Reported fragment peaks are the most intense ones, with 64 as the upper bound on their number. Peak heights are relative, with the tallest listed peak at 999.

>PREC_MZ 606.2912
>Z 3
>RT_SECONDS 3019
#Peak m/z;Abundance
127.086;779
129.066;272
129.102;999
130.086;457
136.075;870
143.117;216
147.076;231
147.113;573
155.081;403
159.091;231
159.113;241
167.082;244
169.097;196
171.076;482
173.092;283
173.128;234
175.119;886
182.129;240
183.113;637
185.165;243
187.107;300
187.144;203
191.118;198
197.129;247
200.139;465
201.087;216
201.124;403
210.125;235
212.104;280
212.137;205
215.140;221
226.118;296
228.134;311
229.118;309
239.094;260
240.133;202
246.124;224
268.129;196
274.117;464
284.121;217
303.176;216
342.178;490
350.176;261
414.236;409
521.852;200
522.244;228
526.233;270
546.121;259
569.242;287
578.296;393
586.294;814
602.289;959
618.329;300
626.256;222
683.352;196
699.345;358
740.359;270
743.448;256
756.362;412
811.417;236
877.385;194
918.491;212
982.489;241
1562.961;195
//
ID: GPP[Oxidation]GPM[Oxidation]GPPGLAGPP[Oxidation]GEAGR
Match probability: 25%
Competing matches: GPP[Oxidation]GP[Oxidation]MGPPGLAGPP[Oxidation]GEAGR, 10%; GP[Oxidation]P[Oxidation]GPMGPPGLAGPP[Oxidation]GEAGR, 10%; GPP[Oxidation]GPMGPP[Oxidation]GLAGPP[Oxidation]GEAGR, 10%
The fragments leave the site open.
Precursor neutral mass: 1815.852 Da
Identified fragments under the best match: {"a2+": 127.086, "b2+": 155.081, "y1+": 175.119, "int AGP": 226.118, "a3+": 240.133, "b3+": 268.129, "y3+": 303.176, "y7++": 350.176, "b6+": 569.242, "y6+": 602.289, "b7+": 626.256, "y7+": 699.345, "y8+": 756.362, "b10+": 877.385}

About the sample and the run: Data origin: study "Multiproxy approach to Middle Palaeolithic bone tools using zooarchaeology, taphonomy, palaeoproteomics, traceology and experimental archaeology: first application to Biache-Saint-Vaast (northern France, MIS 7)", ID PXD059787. The proteins underwent trypsin digestion. Acquired with HCD fragmentation.